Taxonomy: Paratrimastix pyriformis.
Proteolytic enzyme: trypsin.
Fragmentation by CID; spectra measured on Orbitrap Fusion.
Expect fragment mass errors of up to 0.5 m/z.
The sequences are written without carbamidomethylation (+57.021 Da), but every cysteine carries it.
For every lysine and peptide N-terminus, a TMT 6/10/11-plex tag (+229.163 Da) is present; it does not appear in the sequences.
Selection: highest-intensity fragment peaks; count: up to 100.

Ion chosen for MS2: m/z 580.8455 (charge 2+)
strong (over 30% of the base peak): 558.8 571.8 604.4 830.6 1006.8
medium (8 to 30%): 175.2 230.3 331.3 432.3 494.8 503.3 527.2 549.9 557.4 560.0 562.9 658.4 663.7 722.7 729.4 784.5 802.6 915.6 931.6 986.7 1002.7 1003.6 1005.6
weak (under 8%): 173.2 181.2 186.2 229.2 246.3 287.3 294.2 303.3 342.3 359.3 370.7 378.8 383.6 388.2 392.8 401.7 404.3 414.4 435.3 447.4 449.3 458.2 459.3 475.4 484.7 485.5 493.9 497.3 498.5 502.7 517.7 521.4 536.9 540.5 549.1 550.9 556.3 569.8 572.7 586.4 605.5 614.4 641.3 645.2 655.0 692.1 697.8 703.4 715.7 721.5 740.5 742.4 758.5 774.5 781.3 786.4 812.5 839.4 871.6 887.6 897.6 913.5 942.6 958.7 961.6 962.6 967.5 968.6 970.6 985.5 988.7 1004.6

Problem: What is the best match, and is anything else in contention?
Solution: TTATPTLAR (confidence 0.99)

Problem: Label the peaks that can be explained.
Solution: 175.2 -> y1 | 557.4 -> y5 | 658.4 -> y6 | 729.4 -> y7 | 830.6 -> y8 | 331.3 -> b1 | 432.3 -> b2 | 503.3 -> b3 | 604.4 -> b4 | 802.6 -> b6 | 915.6 -> b7 | 986.7 -> b8 | 229.2 -> y2-NH3 | 342.3 -> y3-NH3 | 540.5 -> y5-NH3 | 586.4 -> b4-H2O | 784.5 -> b6-H2O | 897.6 -> b7-H2O | 968.6 -> b8-H2O | 303.3 -> a1 | 404.3 -> a2 | 475.4 -> a3 | 887.6 -> a7 | 571.8 -> precursor-H2O²⁺ | 605.5 -> b4 iso1

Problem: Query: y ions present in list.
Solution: y1, y5, y6, y7 and y8.